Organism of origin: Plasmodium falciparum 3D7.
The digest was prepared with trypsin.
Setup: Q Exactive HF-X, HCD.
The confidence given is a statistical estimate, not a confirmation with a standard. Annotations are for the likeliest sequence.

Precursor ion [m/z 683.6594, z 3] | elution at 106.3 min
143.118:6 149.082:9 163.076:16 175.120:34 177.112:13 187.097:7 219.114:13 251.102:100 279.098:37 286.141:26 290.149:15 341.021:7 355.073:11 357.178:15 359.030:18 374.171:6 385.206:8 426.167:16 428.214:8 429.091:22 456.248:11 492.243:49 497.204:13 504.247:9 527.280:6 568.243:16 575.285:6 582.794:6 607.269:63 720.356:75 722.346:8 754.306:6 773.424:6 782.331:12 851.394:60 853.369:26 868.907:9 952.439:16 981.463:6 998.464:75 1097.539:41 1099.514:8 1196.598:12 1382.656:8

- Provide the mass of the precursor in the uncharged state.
  2047.956 Da. Working: subtract the proton mass 1.00728 from the m/z, then multiply by 3.

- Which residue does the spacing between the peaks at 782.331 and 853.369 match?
  The residue matching the gap of 71.038 is alanine (A), residue mass 71.037.

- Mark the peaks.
  y1 (175.12) | y3-H2O(2+) (187.10) | internal-FA (219.11) | a2 (251.10) | b2 (279.10) | internal-AVD (286.14) | y2 (290.15) | internal-AAVD (357.18) | y3-NH3 (374.17) | internal-VDAV (385.21) | b3 (426.17) | y4 (492.24) | b4 (497.20) | b5 (568.24) | y5 (607.27) | y6 (720.36) | b7 (782.33) | y7 (851.39) | b8 (853.37) | b9 (952.44) | y8 (998.46) | y9 (1097.54) | y10 (1196.60) | y12 (1382.66)

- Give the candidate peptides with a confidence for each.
  DYFAAVDAVVFMIDTTDR [firm]

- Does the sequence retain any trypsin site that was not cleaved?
  No, none.